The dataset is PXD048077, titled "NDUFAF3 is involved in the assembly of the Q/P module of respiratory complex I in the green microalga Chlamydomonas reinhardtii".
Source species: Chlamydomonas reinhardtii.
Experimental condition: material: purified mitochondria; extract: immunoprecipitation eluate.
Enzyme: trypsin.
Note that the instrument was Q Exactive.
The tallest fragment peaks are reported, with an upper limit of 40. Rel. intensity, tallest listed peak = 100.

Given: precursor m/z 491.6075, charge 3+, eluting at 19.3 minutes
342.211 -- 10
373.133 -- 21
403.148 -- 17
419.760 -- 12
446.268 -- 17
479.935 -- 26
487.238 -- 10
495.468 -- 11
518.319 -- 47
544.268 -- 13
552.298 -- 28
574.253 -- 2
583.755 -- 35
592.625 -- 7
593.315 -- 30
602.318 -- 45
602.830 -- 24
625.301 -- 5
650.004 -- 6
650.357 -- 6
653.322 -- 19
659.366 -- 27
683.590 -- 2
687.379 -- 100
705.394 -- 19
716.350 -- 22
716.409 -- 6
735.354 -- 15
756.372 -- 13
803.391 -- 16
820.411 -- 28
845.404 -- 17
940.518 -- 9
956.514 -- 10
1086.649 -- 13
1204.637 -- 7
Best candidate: VGLTGPKDTSASLAR (confidence 0.90)
Chemical formula: C62H109N19O22; Precursor mass error: +0.8 ppm; Intensity explained: 41%; Cleavages seen: 6 of 14; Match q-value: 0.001; Organism: Chlamydomonas reinhardtii; Observed mass: 1471.801 Da
Ion assignments:
342.211 -- 10 = y3-NH3+
373.133 -- 21 = none
403.148 -- 17 = none
419.760 -- 12 = none
446.268 -- 17 = y4+
479.935 -- 26 = none
487.238 -- 10 = none
495.468 -- 11 = none
518.319 -- 47 = none
544.268 -- 13 = none
552.298 -- 28 = none
574.253 -- 2 = none
583.755 -- 35 = none
592.625 -- 7 = none
593.315 -- 30 = y12-H2O++
602.318 -- 45 = y12++
602.830 -- 24 = none
625.301 -- 5 = none
650.004 -- 6 = none
650.357 -- 6 = y13-NH3++
653.322 -- 19 = none
659.366 -- 27 = none
683.590 -- 2 = none
687.379 -- 100 = y14++
705.394 -- 19 = y7+
716.350 -- 22 = none
716.409 -- 6 = none
735.354 -- 15 = none
756.372 -- 13 = none
803.391 -- 16 = y8-NH3+
820.411 -- 28 = y8+
845.404 -- 17 = none
940.518 -- 9 = none
956.514 -- 10 = b10+
1086.649 -- 13 = none
1204.637 -- 7 = none